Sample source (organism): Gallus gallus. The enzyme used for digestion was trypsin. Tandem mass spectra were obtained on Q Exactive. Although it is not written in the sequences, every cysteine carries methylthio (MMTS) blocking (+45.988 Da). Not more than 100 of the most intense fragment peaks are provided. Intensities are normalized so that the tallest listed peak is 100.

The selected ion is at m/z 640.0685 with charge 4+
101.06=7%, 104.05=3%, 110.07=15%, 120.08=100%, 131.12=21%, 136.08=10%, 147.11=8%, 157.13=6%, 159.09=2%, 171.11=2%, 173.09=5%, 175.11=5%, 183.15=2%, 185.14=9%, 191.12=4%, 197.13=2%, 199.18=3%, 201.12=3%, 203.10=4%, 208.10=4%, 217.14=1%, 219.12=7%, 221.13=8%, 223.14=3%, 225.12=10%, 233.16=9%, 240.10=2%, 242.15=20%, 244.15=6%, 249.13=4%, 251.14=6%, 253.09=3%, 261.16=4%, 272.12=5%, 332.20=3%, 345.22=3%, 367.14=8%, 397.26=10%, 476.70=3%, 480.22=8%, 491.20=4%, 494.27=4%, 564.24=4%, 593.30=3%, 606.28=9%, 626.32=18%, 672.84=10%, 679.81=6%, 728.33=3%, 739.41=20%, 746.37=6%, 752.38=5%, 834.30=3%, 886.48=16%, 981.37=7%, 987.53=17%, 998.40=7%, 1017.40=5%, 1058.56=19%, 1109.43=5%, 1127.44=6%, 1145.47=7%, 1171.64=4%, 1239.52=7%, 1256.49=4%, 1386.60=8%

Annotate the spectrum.
  147.11 y1+ +K
  397.26 y3+ +HI
  626.32 y5+ +ND
  739.41 y6+ +I
  886.48 y7+ +F
  987.53 y8+ +T
  494.27 y8++
  1058.56 y9+ +A
  1171.64 y10+ +I
  242.15 b2+ +LQ
  1386.60 b11+
  225.12 b2-NH3+
  233.16 internal-FI-CO
  253.09 internal-DH
  261.16 internal-FI
  332.20 internal-FIA
  367.14 internal-NDH
  480.22 internal-INDH
  110.07 immonium H
  120.08 immonium F
  136.08 immonium Y

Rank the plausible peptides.
LQQGYDHSYFFIATFINDHIK
How sure: 99%
Other contenders: n/a

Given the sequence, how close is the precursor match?
That is an error of +0.4 ppm, since the calculated m/z is 640.0682.

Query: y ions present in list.
y1, y3, y5, y6, y7, y8, y9 and y10.